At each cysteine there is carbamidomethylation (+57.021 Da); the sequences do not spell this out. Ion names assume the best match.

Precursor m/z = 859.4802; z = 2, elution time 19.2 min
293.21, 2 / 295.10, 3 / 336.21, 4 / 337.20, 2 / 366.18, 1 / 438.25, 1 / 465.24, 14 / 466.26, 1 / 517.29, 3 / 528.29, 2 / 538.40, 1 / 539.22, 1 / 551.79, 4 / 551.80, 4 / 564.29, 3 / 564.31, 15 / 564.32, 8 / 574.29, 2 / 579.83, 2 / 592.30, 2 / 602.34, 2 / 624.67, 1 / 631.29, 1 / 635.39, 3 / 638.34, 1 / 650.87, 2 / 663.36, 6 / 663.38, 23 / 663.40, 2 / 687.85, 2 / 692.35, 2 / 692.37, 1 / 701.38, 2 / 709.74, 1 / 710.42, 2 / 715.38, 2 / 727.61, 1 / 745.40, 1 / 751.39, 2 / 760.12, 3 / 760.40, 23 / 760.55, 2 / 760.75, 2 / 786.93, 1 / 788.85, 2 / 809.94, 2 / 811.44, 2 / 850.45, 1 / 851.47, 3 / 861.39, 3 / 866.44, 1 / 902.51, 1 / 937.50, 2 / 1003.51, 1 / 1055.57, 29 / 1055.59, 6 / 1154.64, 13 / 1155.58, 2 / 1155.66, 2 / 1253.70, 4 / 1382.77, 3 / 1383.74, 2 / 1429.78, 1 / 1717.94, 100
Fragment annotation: {"1717.94": "p", "1055.57": "y10", "760.40": "y14^2", "663.38": "b6", "564.31": "b5", "465.24": "b4", "1154.64": "y11", "1253.70": "y12", "551.80": "b10^2", "336.21": "b3", "635.39": "a6", "517.29": "y5", "751.39": "y14-18^2", "715.38": "b13^2", "809.94": "y15^2", "650.87": "b12^2", "528.29": "y10^2", "638.34": "PVDQVV internal", "1429.78": "b13"}
Call: VVHEVVPVDQVVEAAK (high)
Modifications: none
Molecular formula: C77H128N20O24
Precursor error: +2.8 ppm
Intensity explained: 72%
Bond coverage: 10 of 15
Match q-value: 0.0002
From protein: Fatty oxidation complex, alpha subunit (CC_0076, Q9ABZ4)
Measured neutral mass: 1716.946 Da
Order not fixed by the main ion series: P7-Q10, A14-K16

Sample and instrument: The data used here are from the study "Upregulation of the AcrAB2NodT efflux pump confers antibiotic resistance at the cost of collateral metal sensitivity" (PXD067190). Source organism: Caulobacter vibrioides. Digestion of the proteins employed trypsin. The peptides were measured on timsTOF Pro.